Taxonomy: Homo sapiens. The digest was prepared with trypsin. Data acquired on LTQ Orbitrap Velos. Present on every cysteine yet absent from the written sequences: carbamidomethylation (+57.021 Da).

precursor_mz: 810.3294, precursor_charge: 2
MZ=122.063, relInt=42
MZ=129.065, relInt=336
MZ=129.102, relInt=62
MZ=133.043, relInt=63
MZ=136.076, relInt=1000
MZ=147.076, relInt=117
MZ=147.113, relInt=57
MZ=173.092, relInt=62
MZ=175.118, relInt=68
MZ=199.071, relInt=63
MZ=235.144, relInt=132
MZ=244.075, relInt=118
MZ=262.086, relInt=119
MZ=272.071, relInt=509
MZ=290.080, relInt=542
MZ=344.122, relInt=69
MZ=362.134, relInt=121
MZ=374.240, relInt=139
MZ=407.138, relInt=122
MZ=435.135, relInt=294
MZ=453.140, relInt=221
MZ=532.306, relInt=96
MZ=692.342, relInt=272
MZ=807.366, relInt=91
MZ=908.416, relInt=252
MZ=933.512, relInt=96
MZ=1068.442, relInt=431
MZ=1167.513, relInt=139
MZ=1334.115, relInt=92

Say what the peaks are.
y1+ +K = 147.11, y3+ +NL = 374.24, y5+ +GT = 532.31, y6+ +C = 692.34, y7+ +D = 807.37, y8+ +T = 908.42, y9+ +C = 1068.44, y10+ +V = 1167.51, b2+ +EC = 290.08, b3+ +Y = 453.14, y1-H2O+ = 129.10, b2-H2O+ = 272.07, b3-H2O+ = 435.14, a2+ = 262.09, imm(C(cam)) = 133.04, imm(Y) = 136.08

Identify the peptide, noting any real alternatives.
1) ECYVCTDCGTNLK, probability 99%

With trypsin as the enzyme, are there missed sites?
No missed cleavages.

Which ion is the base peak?
m/z 136.076 is labelled imm(Y), which refers to the immonium ion of tyrosine.

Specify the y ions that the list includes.
y1, y3, y5, y6, y7, y8, y9 and y10.